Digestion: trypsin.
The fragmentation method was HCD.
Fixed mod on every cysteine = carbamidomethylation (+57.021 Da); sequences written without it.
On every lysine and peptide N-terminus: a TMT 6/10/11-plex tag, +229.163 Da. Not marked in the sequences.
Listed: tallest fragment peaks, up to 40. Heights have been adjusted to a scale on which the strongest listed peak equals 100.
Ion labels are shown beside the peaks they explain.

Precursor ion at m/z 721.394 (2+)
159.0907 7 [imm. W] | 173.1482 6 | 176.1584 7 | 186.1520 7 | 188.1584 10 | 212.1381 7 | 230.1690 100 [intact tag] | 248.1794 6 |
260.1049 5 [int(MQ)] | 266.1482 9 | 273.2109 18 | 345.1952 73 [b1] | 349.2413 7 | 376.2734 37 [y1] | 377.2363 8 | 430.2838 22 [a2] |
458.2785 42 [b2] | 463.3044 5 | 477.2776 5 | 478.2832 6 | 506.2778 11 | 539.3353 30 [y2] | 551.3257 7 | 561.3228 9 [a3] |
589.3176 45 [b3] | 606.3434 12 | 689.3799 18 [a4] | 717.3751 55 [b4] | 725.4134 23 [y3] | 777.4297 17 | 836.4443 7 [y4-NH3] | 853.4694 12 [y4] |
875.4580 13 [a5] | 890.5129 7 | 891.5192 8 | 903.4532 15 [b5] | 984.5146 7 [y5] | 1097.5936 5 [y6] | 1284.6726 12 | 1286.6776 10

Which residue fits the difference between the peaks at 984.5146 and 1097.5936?
The gap equals 113.0790 and corresponds to leucine or isoleucine (L/I), which has a residue mass of 113.0841.

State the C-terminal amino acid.
Lysine (K).

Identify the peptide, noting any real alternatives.
DLMQWYK (confidence 99%)

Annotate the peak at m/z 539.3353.
What appears at m/z 539.3353 is y2, namely the last 2 residues (YK), charge 1+.